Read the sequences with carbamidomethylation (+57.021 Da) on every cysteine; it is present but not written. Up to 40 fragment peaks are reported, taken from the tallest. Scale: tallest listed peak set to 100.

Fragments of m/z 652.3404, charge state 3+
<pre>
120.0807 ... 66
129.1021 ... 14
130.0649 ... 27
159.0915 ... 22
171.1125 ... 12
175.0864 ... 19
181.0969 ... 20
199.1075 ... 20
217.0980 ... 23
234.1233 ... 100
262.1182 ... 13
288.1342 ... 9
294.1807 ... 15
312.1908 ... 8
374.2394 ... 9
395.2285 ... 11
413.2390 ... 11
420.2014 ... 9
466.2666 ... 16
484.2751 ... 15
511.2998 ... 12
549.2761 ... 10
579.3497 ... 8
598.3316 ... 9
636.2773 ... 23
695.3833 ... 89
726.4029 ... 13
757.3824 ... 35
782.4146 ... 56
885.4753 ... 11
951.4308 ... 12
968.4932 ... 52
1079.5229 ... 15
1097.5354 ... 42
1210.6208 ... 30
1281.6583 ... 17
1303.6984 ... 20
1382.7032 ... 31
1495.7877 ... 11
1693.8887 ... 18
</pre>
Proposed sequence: NFPTITALEWSPSHNLK
How sure: near certain
Other contenders: none close
Calculated mass: 1953.9949 Da; Explained intensity: 75%; Backbone bonds with an ion: 12 of 16; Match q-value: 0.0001; Order taken from the database: N1-F2, P3-T4, N15-K17
Assigned peaks:
* 120.0807 = immonium F
* 129.1021 = y1-H2O
* 159.0915 = immonium W
* 171.1125 = int. PT-CO
* 181.0969 = int. PT-H2O
* 199.1075 = int. PT
* 234.1233 = a2
* 262.1182 = b2
* 294.1807 = int. PTI-H2O
* 312.1908 = int. PTI
* 374.2394 = y3
* 413.2390 = int. PTIT
* 484.2751 = int. PTITA
* 511.2998 = y4
* 549.2761 = y9^2
* 598.3316 = y5
* 695.3833 = y6
* 782.4146 = y7
* 968.4932 = y8
* 1079.5229 = y9-H2O
* 1097.5354 = y9
* 1210.6208 = y10
* 1281.6583 = y11
* 1382.7032 = y12
* 1495.7877 = y13
* 1693.8887 = y15

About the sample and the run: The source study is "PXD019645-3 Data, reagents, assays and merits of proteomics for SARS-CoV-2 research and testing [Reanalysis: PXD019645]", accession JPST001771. Cell lysates digested, peptides fractionated into many fractions (possibly stable isotope labelled), analysed by LC-MS/MS on an Orbitrap Fusion Lumos; reanalysed with MaxQuant. Conditions of this sample: material: cells. Proteins were cut into peptides with trypsin. Recorded on Orbitrap Fusion Lumos.